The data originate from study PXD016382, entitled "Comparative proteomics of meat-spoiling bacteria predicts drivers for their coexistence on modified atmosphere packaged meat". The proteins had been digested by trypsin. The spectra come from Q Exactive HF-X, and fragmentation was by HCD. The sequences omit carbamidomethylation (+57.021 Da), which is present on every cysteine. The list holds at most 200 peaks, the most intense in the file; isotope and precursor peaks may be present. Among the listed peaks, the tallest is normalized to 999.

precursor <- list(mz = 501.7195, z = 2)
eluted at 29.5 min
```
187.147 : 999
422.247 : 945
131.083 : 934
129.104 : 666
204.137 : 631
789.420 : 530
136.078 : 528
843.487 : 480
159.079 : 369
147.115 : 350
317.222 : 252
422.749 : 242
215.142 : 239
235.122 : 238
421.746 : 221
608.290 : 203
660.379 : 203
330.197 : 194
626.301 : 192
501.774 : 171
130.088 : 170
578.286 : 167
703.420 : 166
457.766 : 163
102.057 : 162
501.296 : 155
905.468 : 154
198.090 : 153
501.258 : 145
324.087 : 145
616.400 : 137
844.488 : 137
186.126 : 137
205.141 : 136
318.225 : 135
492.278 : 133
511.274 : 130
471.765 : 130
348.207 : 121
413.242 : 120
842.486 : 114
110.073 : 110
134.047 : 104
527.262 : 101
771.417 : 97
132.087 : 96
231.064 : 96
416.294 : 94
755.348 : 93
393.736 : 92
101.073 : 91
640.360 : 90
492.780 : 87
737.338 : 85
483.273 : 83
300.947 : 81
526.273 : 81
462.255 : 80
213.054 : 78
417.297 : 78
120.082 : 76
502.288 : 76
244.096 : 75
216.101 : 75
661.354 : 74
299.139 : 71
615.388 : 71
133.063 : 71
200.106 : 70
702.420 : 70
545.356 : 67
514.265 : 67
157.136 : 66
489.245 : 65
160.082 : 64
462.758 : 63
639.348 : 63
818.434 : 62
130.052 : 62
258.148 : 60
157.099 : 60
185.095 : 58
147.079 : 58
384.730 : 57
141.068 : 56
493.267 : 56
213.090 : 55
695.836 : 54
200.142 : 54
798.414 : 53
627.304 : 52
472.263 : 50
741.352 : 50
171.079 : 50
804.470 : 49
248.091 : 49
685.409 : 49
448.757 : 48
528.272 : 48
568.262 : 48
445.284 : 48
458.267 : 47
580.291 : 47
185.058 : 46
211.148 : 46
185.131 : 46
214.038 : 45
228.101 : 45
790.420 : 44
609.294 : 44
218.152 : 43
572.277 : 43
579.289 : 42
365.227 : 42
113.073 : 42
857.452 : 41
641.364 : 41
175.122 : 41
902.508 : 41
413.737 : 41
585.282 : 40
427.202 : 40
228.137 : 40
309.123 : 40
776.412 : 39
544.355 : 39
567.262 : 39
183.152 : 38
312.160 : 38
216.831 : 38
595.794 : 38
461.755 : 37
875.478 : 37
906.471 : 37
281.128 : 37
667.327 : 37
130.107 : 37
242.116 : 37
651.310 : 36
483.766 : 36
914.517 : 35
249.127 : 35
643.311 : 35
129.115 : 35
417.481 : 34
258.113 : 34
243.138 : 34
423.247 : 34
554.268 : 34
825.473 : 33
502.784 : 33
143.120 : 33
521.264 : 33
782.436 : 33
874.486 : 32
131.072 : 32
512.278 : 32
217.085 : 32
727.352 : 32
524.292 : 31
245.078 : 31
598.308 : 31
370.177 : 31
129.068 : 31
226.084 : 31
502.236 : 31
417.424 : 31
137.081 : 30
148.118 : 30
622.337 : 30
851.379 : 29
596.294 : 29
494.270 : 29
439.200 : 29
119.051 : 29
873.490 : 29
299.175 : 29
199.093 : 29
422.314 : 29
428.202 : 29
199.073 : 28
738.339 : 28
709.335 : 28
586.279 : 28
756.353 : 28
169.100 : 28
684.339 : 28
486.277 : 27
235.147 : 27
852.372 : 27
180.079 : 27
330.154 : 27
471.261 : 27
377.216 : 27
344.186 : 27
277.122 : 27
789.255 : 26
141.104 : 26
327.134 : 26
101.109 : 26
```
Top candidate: HPLYDEND [90%]
Monoisotopic mass: 1001.4090 Da
Intensity explained: 14%
Backbone bonds with an ion: 6 of 7
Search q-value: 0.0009
Organism: Carnobacterium maltaromaticum
Stretches of unproven order: H1-P2
Fragment ions:
m/z 134.047: y1
m/z 248.091: y2
m/z 235.122: b2
m/z 348.207: b3
m/z 511.274: b4
m/z 626.301: b5
m/z 755.348: b6
m/z 231.064: y2-NH3
m/z 330.197: b3-H2O
m/z 493.267: b4-H2O
m/z 608.290: b5-H2O
m/z 737.338: b6-H2O
m/z 851.379: b7-H2O
m/z 852.372: b7-NH3
m/z 598.308: a5
m/z 727.352: a6
m/z 102.057: imm E
m/z 110.073: imm H
m/z 136.078: imm Y
m/z 137.081: imm Y iso1
m/z 494.270: b4-H2O iso1
m/z 512.278: b4 iso1
m/z 609.294: b5-H2O iso1
m/z 627.304: b5 iso1
m/z 738.339: b6-H2O iso1
m/z 756.353: b6 iso1
Another precursor seems to contribute: TLESQNLAK, charge 2, m/z 502.28; its peaks: y1 147.115, b2 215.142, y2 218.152, b3 344.186, y4 445.284, y6 660.379, y7 789.420, b8 857.452, y8 902.508